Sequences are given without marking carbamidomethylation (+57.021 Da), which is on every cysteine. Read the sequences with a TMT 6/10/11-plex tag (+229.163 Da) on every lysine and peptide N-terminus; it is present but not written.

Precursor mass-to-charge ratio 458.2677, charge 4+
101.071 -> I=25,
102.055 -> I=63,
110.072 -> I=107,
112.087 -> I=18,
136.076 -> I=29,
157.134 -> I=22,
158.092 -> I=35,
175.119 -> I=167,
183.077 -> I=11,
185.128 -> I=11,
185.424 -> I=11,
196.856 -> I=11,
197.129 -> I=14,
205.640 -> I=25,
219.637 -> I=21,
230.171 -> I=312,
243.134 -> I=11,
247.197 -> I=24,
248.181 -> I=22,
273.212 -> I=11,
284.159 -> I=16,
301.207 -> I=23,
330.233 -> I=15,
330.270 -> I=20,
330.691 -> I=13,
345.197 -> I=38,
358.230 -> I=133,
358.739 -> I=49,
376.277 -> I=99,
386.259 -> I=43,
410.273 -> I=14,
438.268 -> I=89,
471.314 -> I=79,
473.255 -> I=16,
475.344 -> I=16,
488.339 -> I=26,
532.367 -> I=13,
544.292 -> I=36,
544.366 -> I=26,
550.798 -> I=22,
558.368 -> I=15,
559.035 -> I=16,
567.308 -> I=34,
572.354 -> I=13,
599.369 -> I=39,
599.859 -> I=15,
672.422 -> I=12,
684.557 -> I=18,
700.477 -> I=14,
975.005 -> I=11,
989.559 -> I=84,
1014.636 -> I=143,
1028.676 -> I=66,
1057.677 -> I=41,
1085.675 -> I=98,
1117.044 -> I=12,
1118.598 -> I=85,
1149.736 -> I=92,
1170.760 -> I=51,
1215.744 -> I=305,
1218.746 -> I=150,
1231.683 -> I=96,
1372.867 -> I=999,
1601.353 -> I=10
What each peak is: {"whole tag": 230.17, "b1": 358.23, "y1": 376.28, "y8": 1231.68, "y7": 1118.60, "y6": 989.56, "b2": 471.31, "E immonium": 102.06, "b3": 599.37, "Q immonium": 101.07, "y7-H2O++": 550.80, "R-NH3 immonium": 112.09, "a1": 330.23}
Interpretation: QLQLEAEEQRK, 99%
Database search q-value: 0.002
Observed mass: 1829.042 Da

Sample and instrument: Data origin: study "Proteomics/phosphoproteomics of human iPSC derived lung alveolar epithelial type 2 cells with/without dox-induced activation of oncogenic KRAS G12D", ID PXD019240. The material is from Homo sapiens. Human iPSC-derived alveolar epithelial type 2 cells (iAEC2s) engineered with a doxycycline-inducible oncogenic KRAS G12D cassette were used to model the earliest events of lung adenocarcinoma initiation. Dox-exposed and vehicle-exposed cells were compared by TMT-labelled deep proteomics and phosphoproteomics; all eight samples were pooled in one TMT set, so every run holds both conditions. Sample details: strain: iPSC line with NKX2-1 GFP and SFTPC tdTomato reporters; material: iPSC-derived alveolar epithelial type 2 cells; genotype: doxycycline-inducible KRAS G12D in AAVS1; extract: whole proteome; tmt mix: doxycycline vs vehicle. Proteins were digested with trypsin. Instrument = Q Exactive HF-X. Fragment m/z values are singly charged equivalents where a charge could be assigned, and as recorded otherwise.